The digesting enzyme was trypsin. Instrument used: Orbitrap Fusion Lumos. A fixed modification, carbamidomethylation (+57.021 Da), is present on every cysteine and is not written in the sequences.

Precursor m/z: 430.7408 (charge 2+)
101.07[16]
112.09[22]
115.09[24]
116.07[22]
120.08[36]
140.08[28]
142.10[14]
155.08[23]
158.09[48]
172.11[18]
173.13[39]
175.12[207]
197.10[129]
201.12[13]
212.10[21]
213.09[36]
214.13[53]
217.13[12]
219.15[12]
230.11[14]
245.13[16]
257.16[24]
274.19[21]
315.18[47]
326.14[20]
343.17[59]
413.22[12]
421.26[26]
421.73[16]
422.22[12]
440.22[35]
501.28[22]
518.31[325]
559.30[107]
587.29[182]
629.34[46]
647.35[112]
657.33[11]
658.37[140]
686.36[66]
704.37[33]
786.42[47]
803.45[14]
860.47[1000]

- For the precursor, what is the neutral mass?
  Multiplying (m/z − 1.00728) by 2 gives a neutral mass of 859.467 Da.

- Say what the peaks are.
  112.09 [Imm-R-NH3]; 120.08 [Imm-F]; 158.09 [y1-NH3]; 175.12 [y1]; 197.10 [b2-NH3]; 212.10 [b4-NH3(2+)]; 214.13 [b2]; 217.13 [int(PF-CO)]; 245.13 [int(PF)]; 257.16 [y2-NH3]; 274.19 [y2]; 315.18 [a3]; 326.14 [b3-NH3]; 343.17 [b3]; 421.26 [y3]; 421.73 [p-H2O(2+)]; 440.22 [b4]; 501.28 [y4-NH3]; 518.31 [y4]; 559.30 [a5]; 587.29 [b5]; 629.34 [y5-H2O]; 647.35 [y5]; 658.37 [a6]; 686.36 [b6]; 786.42 [y6-NH3]; 803.45 [y6]; 860.47 [p]

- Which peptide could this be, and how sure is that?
  GREPFVR [99%]

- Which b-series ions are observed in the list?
  b2, b3, b4, b5 and b6.